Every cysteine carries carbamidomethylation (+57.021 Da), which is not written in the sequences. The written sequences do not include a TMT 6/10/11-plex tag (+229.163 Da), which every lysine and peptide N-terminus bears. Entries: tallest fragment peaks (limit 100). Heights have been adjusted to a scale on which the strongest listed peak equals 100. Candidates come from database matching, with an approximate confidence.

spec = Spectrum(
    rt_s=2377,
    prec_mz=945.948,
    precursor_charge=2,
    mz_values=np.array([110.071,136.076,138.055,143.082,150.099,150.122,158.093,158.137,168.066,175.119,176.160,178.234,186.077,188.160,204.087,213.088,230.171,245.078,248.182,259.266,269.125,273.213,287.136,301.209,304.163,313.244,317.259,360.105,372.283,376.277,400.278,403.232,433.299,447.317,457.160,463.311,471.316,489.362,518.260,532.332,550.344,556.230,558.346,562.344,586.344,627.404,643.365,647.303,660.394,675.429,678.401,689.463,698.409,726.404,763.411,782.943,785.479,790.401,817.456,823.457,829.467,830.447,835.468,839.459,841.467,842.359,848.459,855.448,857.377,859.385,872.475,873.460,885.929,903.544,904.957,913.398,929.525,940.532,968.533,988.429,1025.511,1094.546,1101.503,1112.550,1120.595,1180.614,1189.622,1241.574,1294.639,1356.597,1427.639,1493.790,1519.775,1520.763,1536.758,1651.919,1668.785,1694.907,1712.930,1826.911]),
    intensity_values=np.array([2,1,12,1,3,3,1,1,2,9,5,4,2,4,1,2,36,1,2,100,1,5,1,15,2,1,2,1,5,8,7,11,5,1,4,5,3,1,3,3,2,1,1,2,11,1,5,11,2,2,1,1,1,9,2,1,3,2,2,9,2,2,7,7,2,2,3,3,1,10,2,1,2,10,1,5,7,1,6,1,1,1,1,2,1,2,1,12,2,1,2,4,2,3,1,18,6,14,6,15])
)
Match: AVADGM[Oxidation]IEPDEDVER
How sure: very high, 99%
Not ruled out: nothing close
Modifications: oxidation on M6
Chemical formula: C75[13C]4H128N19[15N]O31S
Calculated mass: 1889.8880 Da
Bond coverage: 13 of 14
Protein's organism: Bacillus subtilis
Measured neutral mass: 1889.881 Da
Order not shown by the fragments: P9-D10
Ions assigned:
158.093	y1-NH3
175.119	y1
230.171	tag ion
273.213	a1
287.136	y2-NH3
301.209	b1
304.163	y2
360.105	internal DED
372.283	a2
400.278	b2
403.232	y3
457.160	internal PDED
471.316	b3
518.260	y4
556.230	internal PDEDV
558.346	a4
586.344	b4
643.365	b5
647.303	y5
726.404	b6-CH4SO
790.401	b6
842.359	y7-NH3
859.385	y7
968.533	b8-CH4SO
988.429	y8
1101.503	y9
1180.614	b10-CH4SO
1241.574	y11-CH4SO
1356.597	y12-CH4SO
1427.639	y13-CH4SO

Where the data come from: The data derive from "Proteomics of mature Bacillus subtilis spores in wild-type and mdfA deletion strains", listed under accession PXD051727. This sample is of Bacillus subtilis PY79 origin. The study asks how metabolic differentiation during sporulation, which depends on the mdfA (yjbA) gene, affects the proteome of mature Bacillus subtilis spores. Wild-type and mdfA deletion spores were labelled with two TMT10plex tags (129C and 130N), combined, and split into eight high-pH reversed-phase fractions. Sample conditions: strain: PY79; material: mature spores; extract: high pH reversed-phase peptide fraction; fraction: 1. Protease used: trypsin. Mass spectrometer: Orbitrap Fusion.